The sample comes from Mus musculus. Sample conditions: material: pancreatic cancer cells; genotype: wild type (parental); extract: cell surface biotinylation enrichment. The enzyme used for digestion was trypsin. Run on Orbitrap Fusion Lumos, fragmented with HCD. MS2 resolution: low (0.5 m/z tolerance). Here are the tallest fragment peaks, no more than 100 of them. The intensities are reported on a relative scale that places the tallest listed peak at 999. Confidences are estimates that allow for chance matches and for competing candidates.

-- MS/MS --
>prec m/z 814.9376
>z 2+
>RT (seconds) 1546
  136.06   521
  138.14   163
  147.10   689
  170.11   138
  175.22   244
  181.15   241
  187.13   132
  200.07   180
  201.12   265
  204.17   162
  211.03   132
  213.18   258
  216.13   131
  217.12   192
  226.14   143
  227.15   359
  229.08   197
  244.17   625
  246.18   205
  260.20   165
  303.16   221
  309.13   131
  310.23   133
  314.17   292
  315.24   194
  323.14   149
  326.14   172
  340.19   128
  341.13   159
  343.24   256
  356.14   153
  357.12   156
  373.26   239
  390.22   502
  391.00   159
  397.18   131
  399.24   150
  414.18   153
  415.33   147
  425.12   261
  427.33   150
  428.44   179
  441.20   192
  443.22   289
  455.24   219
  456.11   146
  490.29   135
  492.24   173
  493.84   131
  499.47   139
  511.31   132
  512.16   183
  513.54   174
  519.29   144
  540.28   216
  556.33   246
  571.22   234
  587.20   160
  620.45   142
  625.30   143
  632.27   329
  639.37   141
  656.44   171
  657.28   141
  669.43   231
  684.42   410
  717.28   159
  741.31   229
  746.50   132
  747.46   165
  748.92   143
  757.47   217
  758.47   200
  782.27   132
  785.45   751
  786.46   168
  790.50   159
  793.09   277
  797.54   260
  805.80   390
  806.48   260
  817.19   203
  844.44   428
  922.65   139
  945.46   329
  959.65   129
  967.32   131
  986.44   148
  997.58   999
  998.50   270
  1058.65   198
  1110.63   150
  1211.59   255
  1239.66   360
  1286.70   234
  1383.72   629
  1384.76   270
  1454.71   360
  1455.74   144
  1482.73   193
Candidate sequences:
* SRVPMITPDLESGVK - very strong
PTMs: none; Elemental formula: C70H121N19O23S; Share of listed intensity explained: 46%; Taxon: Mus musculus; Order taken from the database: S1-R2, P4-M5
Fragment annotation: {"147.10": "y1", "216.13": "a2", "226.14": "b2-H2O", "227.15": "b2-NH3", "244.17": "b2", "246.18": "y2", "303.16": "y3", "326.14": "b3-NH3", "343.24": "b3", "373.26": "y4-NH3", "390.22": "y4", "519.29": "y5", "571.22": "b5", "632.27": "y6", "656.44": "a6", "684.42": "b6", "747.46": "y7", "757.47": "a7", "785.45": "b7", "786.46": "b7 M+1", "805.80": "parent-H2O^2", "844.44": "y8", "945.46": "y9", "997.58": "b9", "998.50": "b9 M+1", "1058.65": "y10", "1110.63": "b10", "1239.66": "b11", "1286.70": "y12", "1383.72": "b13", "1384.76": "b13 M+1", "1482.73": "b14"}